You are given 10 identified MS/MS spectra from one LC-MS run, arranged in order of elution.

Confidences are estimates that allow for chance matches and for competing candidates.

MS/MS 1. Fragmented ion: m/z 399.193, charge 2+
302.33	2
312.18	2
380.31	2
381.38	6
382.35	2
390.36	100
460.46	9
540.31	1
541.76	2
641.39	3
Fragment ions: 641.39 is y5+ | 390.36 is parent-H2O++
Likeliest peptide: VGTSYDR
How sure: probable, 90%
Backbone bonds with an ion: 1 of 6; Neutral mass: 796.371 Da

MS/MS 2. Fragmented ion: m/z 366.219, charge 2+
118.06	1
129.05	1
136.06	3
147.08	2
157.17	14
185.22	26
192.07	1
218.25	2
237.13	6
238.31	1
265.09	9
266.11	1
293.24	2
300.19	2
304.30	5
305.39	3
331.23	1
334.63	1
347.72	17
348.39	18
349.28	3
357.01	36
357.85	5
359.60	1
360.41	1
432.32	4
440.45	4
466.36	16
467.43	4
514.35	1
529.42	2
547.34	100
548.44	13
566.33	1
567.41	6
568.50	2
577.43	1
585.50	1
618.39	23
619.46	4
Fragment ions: 432.32 is y4+ | 547.34 is y5+ +D | 618.39 is y6+ +A | 185.22 is b2+ +LA | 300.19 is b3+ +D | 567.41 is b6-H2O+ | 157.17 is a2+ | 357.01 is parent-H2O++ | 548.44 is y5+ iso1 | 568.50 is b6-H2O+ iso1 | 619.46 is y6+ iso1
Likeliest peptide: LADTIAK
How sure: confident, 99%
Backbone bonds with an ion: 3 of 6; Neutral mass: 730.423 Da

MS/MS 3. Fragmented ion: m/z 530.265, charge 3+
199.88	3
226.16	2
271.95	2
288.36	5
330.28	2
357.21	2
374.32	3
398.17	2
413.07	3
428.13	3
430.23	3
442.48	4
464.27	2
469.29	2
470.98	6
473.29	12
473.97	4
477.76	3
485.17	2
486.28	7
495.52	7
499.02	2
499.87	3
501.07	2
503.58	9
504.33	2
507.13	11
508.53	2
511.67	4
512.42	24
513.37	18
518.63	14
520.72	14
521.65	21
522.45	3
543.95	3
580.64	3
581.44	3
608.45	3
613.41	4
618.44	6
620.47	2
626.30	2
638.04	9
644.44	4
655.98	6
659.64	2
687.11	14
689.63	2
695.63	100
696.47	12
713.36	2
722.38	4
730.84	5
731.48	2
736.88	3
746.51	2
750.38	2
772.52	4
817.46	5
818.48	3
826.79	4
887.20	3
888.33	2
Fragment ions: 374.32 is y3+ +LNK | 503.58 is y4+ +E | 618.44 is y5+ +D | 746.51 is y6+ +Q | 817.46 is y7+ +A | 473.29 is y8++ +K | 638.04 is y11++ +DVD | 695.63 is y12++ +D | 430.23 is b4+ | 644.44 is b6+ +VD | 772.52 is b7+ +K | 512.42 is b5-NH3+ | 818.48 is y7+ iso1
Likeliest peptide: AKDDVDKAQDELNK
How sure: confident, 99%
Backbone bonds with an ion: 9 of 13; Neutral mass: 1587.773 Da

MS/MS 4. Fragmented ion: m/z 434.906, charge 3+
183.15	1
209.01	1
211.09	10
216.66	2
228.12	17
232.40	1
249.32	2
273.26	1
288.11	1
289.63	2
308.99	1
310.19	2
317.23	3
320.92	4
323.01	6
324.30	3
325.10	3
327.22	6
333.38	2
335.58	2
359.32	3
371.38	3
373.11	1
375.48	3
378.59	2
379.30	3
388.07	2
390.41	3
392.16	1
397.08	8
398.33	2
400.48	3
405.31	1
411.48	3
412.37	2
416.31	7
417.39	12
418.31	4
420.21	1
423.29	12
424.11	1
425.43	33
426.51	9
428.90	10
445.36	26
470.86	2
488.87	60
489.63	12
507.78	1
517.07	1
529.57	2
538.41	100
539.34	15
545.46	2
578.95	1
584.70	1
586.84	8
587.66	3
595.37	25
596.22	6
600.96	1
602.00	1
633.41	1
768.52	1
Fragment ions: 445.36 is y7++ | 488.87 is y8++ +S | 538.41 is y9++ +V | 595.37 is y10++ +N | 228.12 is b2+ +LN | 327.22 is b3+ +V | 211.09 is b2-NH3+ | 428.90 is parent-H2O+++
Likeliest peptide: LNVSNETIKER
How sure: confident, 99%
Backbone bonds with an ion: 4 of 10; Neutral mass: 1301.696 Da

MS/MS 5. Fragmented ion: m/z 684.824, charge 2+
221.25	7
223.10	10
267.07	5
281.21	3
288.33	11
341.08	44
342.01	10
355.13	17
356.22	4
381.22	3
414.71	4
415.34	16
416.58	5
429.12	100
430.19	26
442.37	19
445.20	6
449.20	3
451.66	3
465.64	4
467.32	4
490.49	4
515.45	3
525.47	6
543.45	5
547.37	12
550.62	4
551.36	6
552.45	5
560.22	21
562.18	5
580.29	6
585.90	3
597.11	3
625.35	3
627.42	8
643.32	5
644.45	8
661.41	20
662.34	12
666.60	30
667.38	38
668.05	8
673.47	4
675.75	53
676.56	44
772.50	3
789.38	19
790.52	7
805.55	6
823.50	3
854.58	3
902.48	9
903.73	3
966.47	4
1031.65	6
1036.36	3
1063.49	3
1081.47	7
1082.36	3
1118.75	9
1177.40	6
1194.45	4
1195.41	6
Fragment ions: 288.33 is y2+ +IR | 490.49 is y4+ +SD | 547.37 is y5+ +G | 661.41 is y6+ +N | 789.38 is y7+ +Q | 902.48 is y8+ +L | 1031.65 is y9+ +E | 1118.75 is y10+ +S | 560.22 is y10++ | 467.32 is b4+ | 580.29 is b5+ +L | 966.47 is b9+ | 1081.47 is b10+ +D | 1194.45 is b11+ +I | 643.32 is y6-H2O+ | 644.45 is y6-NH3+ | 772.50 is y7-NH3+ | 449.20 is b4-H2O+ | 562.18 is b5-H2O+ | 805.55 is b7-NH3+ | 1063.49 is b10-H2O+ | 223.10 is a2+ | 675.75 is parent-H2O++ | 790.52 is y7+ iso1 | 1082.36 is b10+ iso1
Likeliest peptide: SYSELQNGSDIR
How sure: confident, 99%
Backbone bonds with an ion: 10 of 11; Neutral mass: 1367.633 Da

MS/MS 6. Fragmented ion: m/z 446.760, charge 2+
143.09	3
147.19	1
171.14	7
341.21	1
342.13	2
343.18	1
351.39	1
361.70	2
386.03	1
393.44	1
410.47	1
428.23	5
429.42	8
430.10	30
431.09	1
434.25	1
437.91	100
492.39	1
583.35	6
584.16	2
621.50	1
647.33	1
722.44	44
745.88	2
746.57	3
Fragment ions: 722.44 is y6+ | 361.70 is y6++ | 171.14 is b2+ +AV | 746.57 is b7+ | 143.09 is a2+ | 437.91 is parent-H2O++
Likeliest peptide: AVTEVFVK
How sure: confident, 99%
Backbone bonds with an ion: 2 of 7; Neutral mass: 891.505 Da

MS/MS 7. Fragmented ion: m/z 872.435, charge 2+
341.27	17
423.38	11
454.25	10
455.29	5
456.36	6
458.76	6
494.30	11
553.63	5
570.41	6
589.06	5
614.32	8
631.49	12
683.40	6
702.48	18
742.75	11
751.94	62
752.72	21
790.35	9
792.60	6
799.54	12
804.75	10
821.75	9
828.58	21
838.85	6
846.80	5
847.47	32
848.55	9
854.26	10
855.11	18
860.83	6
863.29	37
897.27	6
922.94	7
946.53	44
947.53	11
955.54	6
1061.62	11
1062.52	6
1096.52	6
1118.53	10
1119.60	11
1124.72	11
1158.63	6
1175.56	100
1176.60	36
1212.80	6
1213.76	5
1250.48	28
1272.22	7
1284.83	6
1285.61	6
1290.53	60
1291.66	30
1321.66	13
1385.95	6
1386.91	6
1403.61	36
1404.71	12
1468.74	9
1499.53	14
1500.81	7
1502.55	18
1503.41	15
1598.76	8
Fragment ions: 423.38 is y3+ +FEK | 494.30 is y4+ +A | 631.49 is y5+ +H | 847.47 is y7+ +SE | 946.53 is y8+ +V | 1061.62 is y9+ +D | 1118.53 is y10+ +G | 1175.56 is y11+ +G | 1290.53 is y12+ +D | 1403.61 is y13+ +I | 702.48 is y13++ | 1502.55 is y14+ +V | 751.94 is y14++ | 341.27 is b3+ +IQV | 454.25 is b4+ +I | 683.40 is b7+ +DGG | 897.27 is b9+ +DV | 1250.48 is b12+ +SEH | 1321.66 is b13+ +A | 1468.74 is b14+ +F | 799.54 is b15++ +E | 614.32 is y5-NH3+ | 1158.63 is y11-NH3+ | 1096.52 is b11-NH3+ | 863.29 is parent-H2O++ | 848.55 is y7+ iso1 | 947.53 is y8+ iso1 | 1062.52 is y9+ iso1 | 1176.60 is y11+ iso1 | 1291.66 is y12+ iso1 | 1404.71 is y13+ iso1 | 1503.41 is y14+ iso1
Likeliest peptide: IQVIDGGDVSEHAFEK
How sure: confident, 99%
Backbone bonds with an ion: 13 of 15; Neutral mass: 1742.855 Da

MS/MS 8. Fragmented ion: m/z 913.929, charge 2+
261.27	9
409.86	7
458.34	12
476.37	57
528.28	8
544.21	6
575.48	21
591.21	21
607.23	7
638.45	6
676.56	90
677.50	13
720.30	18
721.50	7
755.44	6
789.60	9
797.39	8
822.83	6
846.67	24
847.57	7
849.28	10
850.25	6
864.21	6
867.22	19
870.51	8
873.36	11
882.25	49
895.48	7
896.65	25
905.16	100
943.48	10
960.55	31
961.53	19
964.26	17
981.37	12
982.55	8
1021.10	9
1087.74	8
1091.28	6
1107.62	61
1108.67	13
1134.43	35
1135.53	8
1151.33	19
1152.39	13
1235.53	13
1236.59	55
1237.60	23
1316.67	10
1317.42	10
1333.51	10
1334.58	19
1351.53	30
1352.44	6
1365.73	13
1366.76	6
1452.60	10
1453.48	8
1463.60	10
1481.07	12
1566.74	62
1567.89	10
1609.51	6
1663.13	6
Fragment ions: 476.37 is y4+ | 575.48 is y5+ +V | 676.56 is y6+ +T | 789.60 is y7+ +L | 846.67 is y8+ +G | 960.55 is y9+ +N | 1107.62 is y10+ +F | 1236.59 is y11+ +E | 1365.73 is y12+ +E | 1452.60 is y13+ +S | 1566.74 is y14+ +N | 261.27 is b2+ +LM[Oxidation] | 591.21 is b5+ +NSE | 720.30 is b6+ +E | 867.22 is b7+ +F | 981.37 is b8+ +N | 1151.33 is b10+ +GL | 1351.53 is b12+ +TV | 1609.51 is b14+ +EE | 458.34 is y4-H2O+ | 943.48 is y9-NH3+ | 849.28 is b7-H2O+ | 964.26 is b8-NH3+ | 1134.43 is b10-NH3+ | 1235.53 is b11-NH3+ | 1333.51 is b12-H2O+ | 1334.58 is b12-NH3+ | 1463.60 is b13-NH3+ | 905.16 is parent-H2O++ | 677.50 is y6+ iso1 | 721.50 is b6+ iso1 | 847.57 is y8+ iso1 | 961.53 is y9+ iso1 | 982.55 is b8+ iso1 | 1108.67 is y10+ iso1 | 1135.53 is b10-NH3+ iso1 | 1152.39 is b10+ iso1 | 1237.60 is y11+ iso1 | 1352.44 is b12+ iso1 | 1366.76 is y12+ iso1 | 1453.48 is y13+ iso1 | 1567.89 is y14+ iso1
Likeliest peptide: LM[Oxidation]NSEEFNGLTVEEAK
How sure: confident, 99%
Backbone bonds with an ion: 12 of 15; Neutral mass: 1825.843 Da

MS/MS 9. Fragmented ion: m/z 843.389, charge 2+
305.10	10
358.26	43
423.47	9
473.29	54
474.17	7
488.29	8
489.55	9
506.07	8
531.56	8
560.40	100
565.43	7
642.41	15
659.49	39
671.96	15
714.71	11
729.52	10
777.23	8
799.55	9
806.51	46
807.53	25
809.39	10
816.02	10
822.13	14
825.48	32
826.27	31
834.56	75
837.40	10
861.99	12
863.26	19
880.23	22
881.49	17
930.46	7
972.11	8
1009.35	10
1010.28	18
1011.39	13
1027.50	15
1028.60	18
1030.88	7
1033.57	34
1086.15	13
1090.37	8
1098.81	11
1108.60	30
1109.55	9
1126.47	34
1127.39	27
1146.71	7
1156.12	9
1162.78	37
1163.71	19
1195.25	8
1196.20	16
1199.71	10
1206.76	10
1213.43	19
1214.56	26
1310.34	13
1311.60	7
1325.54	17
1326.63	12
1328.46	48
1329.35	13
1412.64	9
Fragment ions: 358.26 is y3+ +PNK | 473.29 is y4+ +D | 560.40 is y5+ +S | 659.49 is y6+ +V | 806.51 is y7+ +F | 1033.57 is y9+ +NL | 1162.78 is y10+ +E | 1325.54 is y11+ +Y | 1412.64 is y12+ +S | 880.23 is b8+ | 1027.50 is b9+ +F | 1126.47 is b10+ +V | 1213.43 is b11+ +S | 1328.46 is b12+ +D | 642.41 is y6-NH3+ | 506.07 is b5-H2O+ | 863.26 is b8-NH3+ | 1009.35 is b9-H2O+ | 1108.60 is b10-H2O+ | 1311.60 is b12-NH3+ | 834.56 is parent-H2O++ | 474.17 is y4+ iso1 | 807.53 is y7+ iso1 | 1127.39 is b10+ iso1 | 1163.71 is y10+ iso1 | 1326.63 is y11+ iso1 | 1329.35 is b12+ iso1
Likeliest peptide: SDASYENLFVSDPNK
How sure: confident, 99%
Backbone bonds with an ion: 9 of 14; Neutral mass: 1684.763 Da

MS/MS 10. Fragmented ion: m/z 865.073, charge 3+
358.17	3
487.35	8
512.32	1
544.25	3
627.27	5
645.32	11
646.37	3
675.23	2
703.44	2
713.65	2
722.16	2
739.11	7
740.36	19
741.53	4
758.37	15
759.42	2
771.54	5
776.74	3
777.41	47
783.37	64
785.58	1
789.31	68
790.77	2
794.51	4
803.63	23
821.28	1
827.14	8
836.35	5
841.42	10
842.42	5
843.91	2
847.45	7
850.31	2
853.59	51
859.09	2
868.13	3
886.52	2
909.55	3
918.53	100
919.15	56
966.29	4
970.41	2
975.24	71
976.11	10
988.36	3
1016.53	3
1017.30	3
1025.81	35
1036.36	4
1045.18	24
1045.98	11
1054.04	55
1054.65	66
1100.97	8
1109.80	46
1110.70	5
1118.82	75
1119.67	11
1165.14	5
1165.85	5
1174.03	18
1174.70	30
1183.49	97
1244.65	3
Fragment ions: 739.11 is y12++ | 803.63 is y13++ +E | 868.13 is y14++ +E | 918.53 is y15++ +T | 975.24 is y16++ +L | 1025.81 is y17++ +T | 1054.04 is y18++ +G | 1118.82 is y19++ +E | 1183.49 is y20++ +E | 789.31 is y20+++ | 827.14 is y21+++ +I | 358.17 is b3+ +DIE | 487.35 is b4+ +E | 544.25 is b5+ +G | 645.32 is b6+ +T | 758.37 is b7+ +L | 988.36 is b9+ +TE | 1016.53 is y17-H2O++ | 1045.18 is y18-H2O++ | 1174.03 is y20-H2O++ | 627.27 is b6-H2O+ | 841.42 is b8-H2O+ | 970.41 is b9-H2O+ | 740.36 is b7-H2O+ or y19-H2O+++ | 646.37 is b6+ iso1 | 759.42 is b7+ iso1 | 842.42 is b8-H2O+ iso1
Likeliest peptide: DIEEGTLTEEQAQELIDHFTM[Oxidation]K
How sure: confident, 98%
Backbone bonds with an ion: 10 of 21; Neutral mass: 2592.197 Da

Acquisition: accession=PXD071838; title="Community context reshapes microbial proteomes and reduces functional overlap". Digestion: trypsin. Fragmentation used: CID. Fragment masses are of low resolution, good to about 0.5 m/z.